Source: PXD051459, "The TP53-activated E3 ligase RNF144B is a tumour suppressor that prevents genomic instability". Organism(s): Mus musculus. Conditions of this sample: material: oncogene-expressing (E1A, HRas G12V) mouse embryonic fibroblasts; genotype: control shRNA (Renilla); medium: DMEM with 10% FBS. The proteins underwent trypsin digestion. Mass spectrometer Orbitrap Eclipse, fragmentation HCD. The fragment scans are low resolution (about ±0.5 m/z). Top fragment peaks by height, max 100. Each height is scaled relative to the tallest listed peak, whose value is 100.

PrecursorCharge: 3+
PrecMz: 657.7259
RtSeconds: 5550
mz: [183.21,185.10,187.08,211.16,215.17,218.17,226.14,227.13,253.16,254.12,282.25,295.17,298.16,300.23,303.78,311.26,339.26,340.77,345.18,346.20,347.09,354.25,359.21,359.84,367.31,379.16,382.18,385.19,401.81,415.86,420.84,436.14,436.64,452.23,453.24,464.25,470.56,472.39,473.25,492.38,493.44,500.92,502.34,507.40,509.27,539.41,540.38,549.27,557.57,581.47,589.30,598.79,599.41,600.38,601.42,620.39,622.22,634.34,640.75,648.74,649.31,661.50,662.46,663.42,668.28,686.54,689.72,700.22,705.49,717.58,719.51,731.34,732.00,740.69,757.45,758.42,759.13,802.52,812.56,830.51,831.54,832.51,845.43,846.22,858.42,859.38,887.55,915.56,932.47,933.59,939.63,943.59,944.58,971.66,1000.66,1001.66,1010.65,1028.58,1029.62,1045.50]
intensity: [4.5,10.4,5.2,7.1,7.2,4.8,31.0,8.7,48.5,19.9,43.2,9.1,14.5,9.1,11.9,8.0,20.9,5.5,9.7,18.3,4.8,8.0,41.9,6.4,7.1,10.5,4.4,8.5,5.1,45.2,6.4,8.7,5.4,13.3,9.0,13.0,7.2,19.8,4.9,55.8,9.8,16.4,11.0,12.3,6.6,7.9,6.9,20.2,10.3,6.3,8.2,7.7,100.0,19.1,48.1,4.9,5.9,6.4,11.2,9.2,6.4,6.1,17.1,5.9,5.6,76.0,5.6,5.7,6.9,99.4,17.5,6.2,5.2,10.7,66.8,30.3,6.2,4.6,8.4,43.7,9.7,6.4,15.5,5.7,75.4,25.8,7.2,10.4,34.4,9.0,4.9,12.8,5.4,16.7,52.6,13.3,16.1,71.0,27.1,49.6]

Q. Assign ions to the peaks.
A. 218.17: y2+; 346.20: y4+; 502.34: y6+; 599.41: y7+; 300.23: y7++; 686.54: y8+; 757.45: y9+; 858.42: y10+; 971.66: y11+; 1028.58: y12+; 740.69: y16++; 845.43: y18++; 282.25: b3+; 492.38: b5+; 589.30: b6+; 717.58: b7+; 830.51: b8+; 943.59: b9+; 1000.66: b10+; 500.92: b10++; 557.57: b11++; 581.47: y7-H2O+; 1010.65: y12-H2O+; 812.56: b8-H2O+; 802.52: a8+; 379.16: b4+ or y9++; 493.44: b5+ isotope; 600.38: y7+ isotope; 758.42: y9+ isotope; 831.54: b8+ isotope; 859.38: y10+ isotope; 944.58: b9+ isotope; 1001.66: b10+ isotope; 1029.62: y12+ isotope

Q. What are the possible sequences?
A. PAIPLPQILGLTASPGVGAAK
Probability: 99%
Lower-ranked matches: none in contention

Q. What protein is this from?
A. Interferon-induced helicase C domain-containing protein 1 (Ifih1, Q8R5F7), residues 478 to 498.

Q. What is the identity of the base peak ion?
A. The identity of the m/z 599.41 peak is y7+: the last 7 residues (PGVGAAK), charge 1+.

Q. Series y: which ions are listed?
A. y2, y4, y6, y7, y8, y9, y10, y11, y12, y16 and y18.

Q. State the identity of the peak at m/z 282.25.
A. That peak, m/z 282.25, is b3+: the first 3 residues (PAI), charge 1+.